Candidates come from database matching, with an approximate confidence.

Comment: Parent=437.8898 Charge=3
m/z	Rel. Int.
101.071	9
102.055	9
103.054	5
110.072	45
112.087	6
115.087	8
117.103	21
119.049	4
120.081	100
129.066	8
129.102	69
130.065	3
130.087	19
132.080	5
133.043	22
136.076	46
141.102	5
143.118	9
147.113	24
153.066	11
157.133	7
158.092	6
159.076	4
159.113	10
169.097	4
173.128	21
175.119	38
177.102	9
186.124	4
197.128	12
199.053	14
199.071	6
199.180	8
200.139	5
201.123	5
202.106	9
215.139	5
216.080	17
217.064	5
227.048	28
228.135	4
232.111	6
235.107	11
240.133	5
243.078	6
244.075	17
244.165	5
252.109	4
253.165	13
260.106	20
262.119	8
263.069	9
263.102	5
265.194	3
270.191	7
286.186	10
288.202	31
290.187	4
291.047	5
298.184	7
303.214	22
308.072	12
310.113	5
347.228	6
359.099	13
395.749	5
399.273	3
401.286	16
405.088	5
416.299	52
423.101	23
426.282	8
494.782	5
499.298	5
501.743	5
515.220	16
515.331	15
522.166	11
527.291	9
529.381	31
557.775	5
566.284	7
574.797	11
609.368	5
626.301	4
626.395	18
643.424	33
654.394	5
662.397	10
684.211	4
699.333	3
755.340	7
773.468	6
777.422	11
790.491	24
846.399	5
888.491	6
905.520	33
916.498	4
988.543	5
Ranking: {"VC(cam)M(ox)DFNIIRK": 0.99}
Chemical formula: C56H94N16O16S2
Precursor error: +0.0 ppm
Protein match: Isoleucine--tRNA ligase, cytoplasmic (IARS1, P41252)
Precursor neutral mass: 1310.648 Da
Assigned peaks: 147.113 y1; 303.214 y2; 416.299 y3; 529.381 y4; 265.194 y4^2+; 643.424 y5; 790.491 y6; 395.749 y6^2+; 905.520 y7; 260.106 b2; 522.166 b4; 129.102 y1-18; 130.087 y1-17; 286.186 y2-17; 399.273 y3-17; 200.139 y3-17^2+; 626.395 y5-17; 773.468 y6-17; 888.491 y7-17; 232.111 a2; 423.101 internal C(cam)M(ox)D; 112.087 Imm-R-17; 120.081 Imm-F; 133.043 Imm-C(cam)

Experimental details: Species sampled: Homo sapiens. Sample conditions: material: primary fibroblasts; treatment: untreated control; extract: nuclear protein fraction; method: LC-MS/MS Q Exactive, data-dependent, label-free. Protease used: trypsin. Fragmentation type: HCD.